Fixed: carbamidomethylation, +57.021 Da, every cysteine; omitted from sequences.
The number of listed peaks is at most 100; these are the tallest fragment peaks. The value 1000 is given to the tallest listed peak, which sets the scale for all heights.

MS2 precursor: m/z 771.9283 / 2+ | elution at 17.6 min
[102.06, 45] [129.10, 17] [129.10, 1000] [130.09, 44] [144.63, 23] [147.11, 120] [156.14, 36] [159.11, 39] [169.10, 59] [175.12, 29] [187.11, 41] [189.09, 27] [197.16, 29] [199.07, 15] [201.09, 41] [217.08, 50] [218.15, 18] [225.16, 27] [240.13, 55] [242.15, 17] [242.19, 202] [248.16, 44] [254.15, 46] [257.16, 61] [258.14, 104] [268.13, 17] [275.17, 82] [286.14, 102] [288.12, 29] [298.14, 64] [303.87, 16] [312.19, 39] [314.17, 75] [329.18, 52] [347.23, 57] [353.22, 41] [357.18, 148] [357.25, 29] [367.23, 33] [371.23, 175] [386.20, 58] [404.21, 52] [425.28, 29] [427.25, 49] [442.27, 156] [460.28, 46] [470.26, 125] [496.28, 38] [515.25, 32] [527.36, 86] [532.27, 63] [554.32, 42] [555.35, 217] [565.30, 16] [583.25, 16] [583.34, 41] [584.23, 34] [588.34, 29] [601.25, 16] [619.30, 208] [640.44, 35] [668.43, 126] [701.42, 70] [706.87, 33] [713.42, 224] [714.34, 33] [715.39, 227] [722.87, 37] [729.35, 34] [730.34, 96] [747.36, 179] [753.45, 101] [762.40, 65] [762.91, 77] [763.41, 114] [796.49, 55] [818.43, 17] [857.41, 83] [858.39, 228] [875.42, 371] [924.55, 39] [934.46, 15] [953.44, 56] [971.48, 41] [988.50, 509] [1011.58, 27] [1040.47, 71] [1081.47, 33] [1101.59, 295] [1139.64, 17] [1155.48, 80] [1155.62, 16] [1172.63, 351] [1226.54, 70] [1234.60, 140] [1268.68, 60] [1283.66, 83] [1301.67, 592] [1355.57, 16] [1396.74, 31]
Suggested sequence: IKEALIQQSQEQK
Conf.: high, 99%
PTMs: none
Formula: C66H115N19O23
Calculated mass: 1541.8413 Da
Precursor mass error: +0.5 ppm
Matched intensity: 72%
Backbone bonds with an ion: 12 of 12
Source protein: Coiled-coil domain-containing protein 91 (CCDC91, Q7Z6B0)
Location: 273-285
Observed mass: 1541.842 Da
Order not shown by the fragments: none
Interpreted peaks:
| m/z | ion |
|---|---|
| 102.06 | imm. E |
| 129.10 | y1-H2O |
| 130.09 | y1-NH3 |
| 147.11 | y1 |
| 201.09 | int EA |
| 225.16 | b2-NH3 |
| 242.15 | int IQ |
| 242.19 | b2 |
| 257.16 | y2-H2O |
| 258.14 | y2-NH3 |
| 275.17 | y2 |
| 314.17 | int EAL |
| 329.18 | int KEA |
| 353.22 | b3-H2O |
| 371.23 | b3 |
| 386.20 | y3-H2O |
| 404.21 | y3 |
| 427.25 | int EALI |
| 442.27 | b4 |
| 515.25 | y4-NH3 |
| 527.36 | a5 |
| 532.27 | y4 |
| 555.35 | b5 |
| 619.30 | y5 |
| 640.44 | a6 |
| 668.43 | b6 |
| 706.87 | y12-NH3²⁺ |
| 715.39 | y12²⁺ |
| 729.35 | y6-H2O |
| 730.34 | y6-NH3 |
| 747.36 | y6 |
| 763.41 | parent-NH3²⁺ |
| 796.49 | b7 |
| 857.41 | y7-H2O |
| 858.39 | y7-NH3 |
| 875.42 | y7 |
| 924.55 | b8 |
| 971.48 | y8-NH3 |
| 988.50 | y8 |
| 1011.58 | b9 |
| 1101.59 | y9 |
| 1139.64 | b10 |
| 1172.63 | y10 |
| 1268.68 | b11 |
| 1283.66 | y11-H2O |
| 1301.67 | y11 |
| 1396.74 | b12 |

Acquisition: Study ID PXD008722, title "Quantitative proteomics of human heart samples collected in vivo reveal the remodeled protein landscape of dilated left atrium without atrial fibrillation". Material from Homo sapiens was analysed. Recorded for this sample: material: right atrium biopsy; clinical group: mitral valve regurgitation; fraction: 7. Proteolytic enzyme: trypsin. These are HCD spectra acquired on Q Exactive.